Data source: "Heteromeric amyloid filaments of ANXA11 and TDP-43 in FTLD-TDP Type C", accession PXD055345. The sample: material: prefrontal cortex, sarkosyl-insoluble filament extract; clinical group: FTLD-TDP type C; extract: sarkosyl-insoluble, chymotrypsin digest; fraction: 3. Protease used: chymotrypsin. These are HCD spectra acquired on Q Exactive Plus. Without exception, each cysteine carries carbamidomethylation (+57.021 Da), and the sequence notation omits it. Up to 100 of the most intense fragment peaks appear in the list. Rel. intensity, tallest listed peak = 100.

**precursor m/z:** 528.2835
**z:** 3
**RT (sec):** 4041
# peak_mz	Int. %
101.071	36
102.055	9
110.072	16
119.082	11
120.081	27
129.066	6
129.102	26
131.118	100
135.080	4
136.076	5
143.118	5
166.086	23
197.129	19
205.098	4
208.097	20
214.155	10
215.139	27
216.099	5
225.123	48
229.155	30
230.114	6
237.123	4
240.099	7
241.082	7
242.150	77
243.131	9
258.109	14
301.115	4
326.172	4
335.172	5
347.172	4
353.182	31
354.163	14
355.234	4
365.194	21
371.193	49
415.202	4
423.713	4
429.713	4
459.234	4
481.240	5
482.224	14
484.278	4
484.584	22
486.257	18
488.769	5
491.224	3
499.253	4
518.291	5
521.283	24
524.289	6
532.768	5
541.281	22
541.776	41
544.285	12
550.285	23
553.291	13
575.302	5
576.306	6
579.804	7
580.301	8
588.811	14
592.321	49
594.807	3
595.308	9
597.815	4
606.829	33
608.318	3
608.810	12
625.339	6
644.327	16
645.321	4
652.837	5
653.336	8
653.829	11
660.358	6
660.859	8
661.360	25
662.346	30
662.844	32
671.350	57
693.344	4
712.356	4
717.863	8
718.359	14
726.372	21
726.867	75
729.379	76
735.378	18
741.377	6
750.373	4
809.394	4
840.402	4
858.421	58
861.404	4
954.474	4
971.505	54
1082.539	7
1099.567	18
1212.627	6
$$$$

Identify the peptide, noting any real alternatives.
LQELQLEHARQAF 99%

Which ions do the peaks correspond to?
imm Q = 101.07 | imm E = 102.06 | imm H = 110.07 | imm F = 120.08 | y1 = 166.09 | a2 = 214.16 | b2-NH3 = 225.12 | QE-CO internal = 230.11 | y2 = 237.12 | QE-H2O internal = 240.10 | b2 = 242.15 | QE internal = 258.11 | y3-H2O = 347.17 | b3-H2O = 353.18 | b3-NH3 = 354.16 | LQL internal = 355.23 | y6 2+ = 365.19 | b3 = 371.19 | y7 2+ = 429.71 | b4 = 484.28 | y8 2+ = 486.26 | QELQ internal = 499.25 | y4 = 521.28 | y9-H2O 2+ = 541.28 | y9-NH3 2+ = 541.78 | y9 2+ = 550.29 | y5 = 592.32 | b5-NH3 = 595.31 | y10 2+ = 606.83 | y11-H2O 2+ = 662.35 | y11-H2O 2+ isotope = 662.84 | y11 2+ = 671.35 | y6-NH3 = 712.36 | y12-H2O 2+ = 726.37 | y12-NH3 2+ = 726.87 | y6 = 729.38 | y12 2+ = 735.38 | y7 = 858.42 | y8-NH3 = 954.47 | y8 = 971.51 | y9-NH3 = 1082.54 | y9 = 1099.57

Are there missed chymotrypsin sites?
The count is 3, after L1, L4 and L6.

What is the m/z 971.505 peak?
Peak m/z 971.505 -> y8: the last 8 residues (LEHARQAF), charge 1+.

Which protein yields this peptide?
Electrogenic aspartate/glutamate antiporter SLC25A12, mitochondrial (SLC25A12, O75746), residues 154 to 166.